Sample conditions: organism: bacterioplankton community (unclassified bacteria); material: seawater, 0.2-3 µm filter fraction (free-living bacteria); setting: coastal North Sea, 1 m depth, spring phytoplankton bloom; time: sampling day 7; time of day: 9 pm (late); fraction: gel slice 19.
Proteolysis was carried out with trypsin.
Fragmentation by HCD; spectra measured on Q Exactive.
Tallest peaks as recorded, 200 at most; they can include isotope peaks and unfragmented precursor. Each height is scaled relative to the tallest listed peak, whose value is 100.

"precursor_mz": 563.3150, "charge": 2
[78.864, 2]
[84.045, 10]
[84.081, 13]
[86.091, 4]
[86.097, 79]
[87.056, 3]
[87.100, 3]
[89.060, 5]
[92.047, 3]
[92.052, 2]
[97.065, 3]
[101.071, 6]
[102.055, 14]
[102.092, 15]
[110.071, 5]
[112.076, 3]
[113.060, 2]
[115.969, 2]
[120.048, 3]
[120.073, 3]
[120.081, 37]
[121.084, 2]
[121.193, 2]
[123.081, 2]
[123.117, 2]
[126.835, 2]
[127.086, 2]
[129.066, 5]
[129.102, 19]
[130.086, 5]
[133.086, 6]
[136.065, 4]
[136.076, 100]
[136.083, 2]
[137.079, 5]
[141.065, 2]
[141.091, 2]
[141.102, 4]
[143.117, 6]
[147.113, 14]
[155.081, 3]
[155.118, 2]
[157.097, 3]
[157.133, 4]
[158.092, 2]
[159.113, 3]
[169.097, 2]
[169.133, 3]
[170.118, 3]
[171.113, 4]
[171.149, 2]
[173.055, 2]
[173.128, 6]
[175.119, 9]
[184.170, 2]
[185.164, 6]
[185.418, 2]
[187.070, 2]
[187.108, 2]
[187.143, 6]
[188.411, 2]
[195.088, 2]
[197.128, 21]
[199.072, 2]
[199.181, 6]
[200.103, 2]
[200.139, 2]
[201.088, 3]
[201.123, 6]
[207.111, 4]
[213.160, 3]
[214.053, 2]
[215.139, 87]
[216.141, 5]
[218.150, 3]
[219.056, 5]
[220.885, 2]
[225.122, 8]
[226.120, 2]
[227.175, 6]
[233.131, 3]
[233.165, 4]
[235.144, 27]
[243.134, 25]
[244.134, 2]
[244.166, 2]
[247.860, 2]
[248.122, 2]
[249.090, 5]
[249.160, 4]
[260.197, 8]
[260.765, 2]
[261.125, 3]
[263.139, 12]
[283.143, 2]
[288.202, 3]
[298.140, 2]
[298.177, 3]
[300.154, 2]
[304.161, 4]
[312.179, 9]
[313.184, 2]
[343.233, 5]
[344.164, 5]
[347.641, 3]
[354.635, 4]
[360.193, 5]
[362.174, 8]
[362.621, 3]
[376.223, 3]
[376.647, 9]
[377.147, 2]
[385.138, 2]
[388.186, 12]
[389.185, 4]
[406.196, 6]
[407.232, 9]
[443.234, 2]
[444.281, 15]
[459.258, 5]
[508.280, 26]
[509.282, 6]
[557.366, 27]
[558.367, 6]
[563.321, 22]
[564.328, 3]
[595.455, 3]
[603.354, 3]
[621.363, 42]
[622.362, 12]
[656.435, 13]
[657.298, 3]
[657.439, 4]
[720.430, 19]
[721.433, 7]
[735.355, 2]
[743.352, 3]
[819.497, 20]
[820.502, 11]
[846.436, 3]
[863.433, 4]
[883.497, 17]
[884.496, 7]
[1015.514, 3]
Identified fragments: 147.113 [y1], 260.197 [y2], 407.232 [y3], 508.280 [y4], 621.363 [y5], 720.430 [y6], 883.497 [y7], 243.134 [b2], 406.196 [b3], 129.102 [y1-H2O], 130.086 [y1-NH3], 343.233 [y3-CH4SO], 444.281 [y4-CH4SO], 557.366 [y5-CH4SO], 603.354 [y5-H2O], 656.435 [y6-CH4SO], 819.497 [y7-CH4SO], 225.122 [b2-H2O], 388.186 [b3-H2O], 102.055 [a1], 215.139 [a2], 185.164 [internal-VI-CO], 213.160 [internal-VI], 233.131 [internal-M[Oxidation]I-CO], 235.144 [internal-YV-CO], 249.090 [internal-TM[Oxidation]], 261.125 [internal-M[Oxidation]I], 263.139 [internal-YV], 344.164 [internal-ITM[Oxidation]-H2O], 362.174 [internal-ITM[Oxidation]], 376.223 [internal-IYV], 84.045 [E-H2O immonium], 84.081 [K-NH3 immonium], 86.097 [L/I immonium], 136.076 [Y immonium], 87.100 [L/I immonium isotope], 137.079 [Y immonium isotope], 216.141 [a2 isotope], 244.134 [b2 isotope], 509.282 [y4 isotope], 558.367 [y5-CH4SO isotope], 622.362 [y5 isotope], 657.439 [y6-CH4SO isotope], 721.433 [y6 isotope], 820.502 [y7-CH4SO isotope], 884.496 [y7 isotope]
Interpretation: EIYVITM[Oxidation]IK (confidence 0.99)
Calculated mass: 1124.6151 Da
Intensity explained: 65%
Bond coverage: 7 of 8
Observed mass: 1124.615 Da
Stretches of unproven order: E1-I2